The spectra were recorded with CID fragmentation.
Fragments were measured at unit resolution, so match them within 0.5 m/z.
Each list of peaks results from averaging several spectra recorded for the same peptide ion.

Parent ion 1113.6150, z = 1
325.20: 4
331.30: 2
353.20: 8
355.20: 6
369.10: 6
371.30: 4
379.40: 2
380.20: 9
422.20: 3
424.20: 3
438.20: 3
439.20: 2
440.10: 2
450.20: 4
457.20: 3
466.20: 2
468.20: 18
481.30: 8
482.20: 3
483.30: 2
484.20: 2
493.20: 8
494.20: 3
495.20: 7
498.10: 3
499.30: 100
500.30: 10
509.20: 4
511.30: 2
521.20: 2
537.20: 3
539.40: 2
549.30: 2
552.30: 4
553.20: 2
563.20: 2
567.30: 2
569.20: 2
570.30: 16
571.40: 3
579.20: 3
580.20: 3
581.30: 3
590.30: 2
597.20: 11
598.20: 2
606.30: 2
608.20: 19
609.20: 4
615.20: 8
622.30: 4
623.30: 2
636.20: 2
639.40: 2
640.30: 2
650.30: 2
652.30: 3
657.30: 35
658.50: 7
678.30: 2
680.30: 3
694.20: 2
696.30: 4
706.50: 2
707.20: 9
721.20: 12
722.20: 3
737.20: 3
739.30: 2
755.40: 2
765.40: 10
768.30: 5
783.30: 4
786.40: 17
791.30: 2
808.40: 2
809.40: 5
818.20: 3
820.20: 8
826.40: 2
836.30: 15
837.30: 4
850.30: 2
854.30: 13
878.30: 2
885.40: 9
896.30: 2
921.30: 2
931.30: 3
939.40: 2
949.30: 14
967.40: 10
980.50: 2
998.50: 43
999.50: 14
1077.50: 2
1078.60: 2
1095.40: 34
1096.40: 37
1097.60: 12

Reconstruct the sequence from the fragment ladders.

Converting the precursor at m/z 1113.6150 (1+) to neutral mass gives 1112.608 Da.

y series, C-terminal residue first, counted from water plus a proton (19.018):
y? 499.30: +480.28 = a gap that this step does not resolve
y? 570.30: +71.00 = A
y? 657.30: +87.00 = S
y? 786.40: +129.10 = E
y? 885.40: +99.00 = V
y? 998.50: +113.10 = L/I
Interval from the last y ion to the full peptide (MH+): 115.12 = D

b ions: N-terminus first, starting mass one proton (1.007):
b? 615.20: +614.19 = a gap that this step does not resolve
b? 854.30: +239.10 = a gap that this step does not resolve
b? 967.40: +113.10 = L/I
How far from the last b ion to MH+ minus water? 128.20 = K/Q

These steps get as far as DLVESA<gap 239.10>L(K/Q), leaving the gaps open. Mass does not tell L from I, so L stands for either.

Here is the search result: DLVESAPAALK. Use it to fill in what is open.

- PAA: calculated 239.127, observed 239.10
Whole peptide: calculated 1112.608 Da, measured 1112.608.

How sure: 99%
Interpreted peaks: 499.30 = y5, 998.50 = y10, 657.30 = y7, 1095.40 = p-18, 786.40 = y8, 570.30 = y6, 836.30 = b9-18, 949.30 = b10-18, 999.50 = y10+i, 854.30 = b9, 597.20 = b6-18, 967.40 = b10, 500.30 = y5+i, 765.40 = b8-18, 885.40 = y9, 615.20 = b6, 837.30 = b9-18+i, 571.40 = y6+i, 598.20 = b6-18+i